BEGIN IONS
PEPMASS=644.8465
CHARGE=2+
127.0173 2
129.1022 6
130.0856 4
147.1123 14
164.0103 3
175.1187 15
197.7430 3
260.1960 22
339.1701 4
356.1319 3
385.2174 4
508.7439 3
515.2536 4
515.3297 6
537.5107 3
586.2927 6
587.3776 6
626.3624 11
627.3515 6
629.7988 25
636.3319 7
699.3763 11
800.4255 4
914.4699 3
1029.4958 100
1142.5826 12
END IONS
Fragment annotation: y1 +K (147.11), y2 +I (260.20), b5 (586.29), b6 +L (699.38), b7 +T (800.43), b8 +N (914.47), b9 +D (1029.50), b9++ (515.25), b10 +I (1142.58), y1-H2O (129.10), y1-NH3 (130.09), precursor-NH3++ (636.33)
Candidate peptides:
1. RTQAELTNDIK, 99%
Modified residues: none
Elemental formula: C53H93N17O20
Calculated monoisotopic mass: 1287.6783 Da
Share of listed intensity explained: 67%
From protein: Uncharacterized protein LOC113505478 (LOC113505478, A0A7E5WUP4)
Stretches of unproven order: R1-E5

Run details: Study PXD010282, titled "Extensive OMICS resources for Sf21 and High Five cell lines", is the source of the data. The study covers Spodoptera frugiperda and Trichoplusia ni. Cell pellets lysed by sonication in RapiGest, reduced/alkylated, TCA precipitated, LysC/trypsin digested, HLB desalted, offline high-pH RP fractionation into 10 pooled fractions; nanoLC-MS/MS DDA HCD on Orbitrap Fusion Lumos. The sample: strain: High Five; material: cells; extract: tryptic peptides, high pH reversed-phase prefractionated; method: MaxQuant Andromeda peak list, HCD FTMS. Peptides were produced with trypsin as the protease. Fragments with a clear isotope pattern were recalculated as singly charged ions.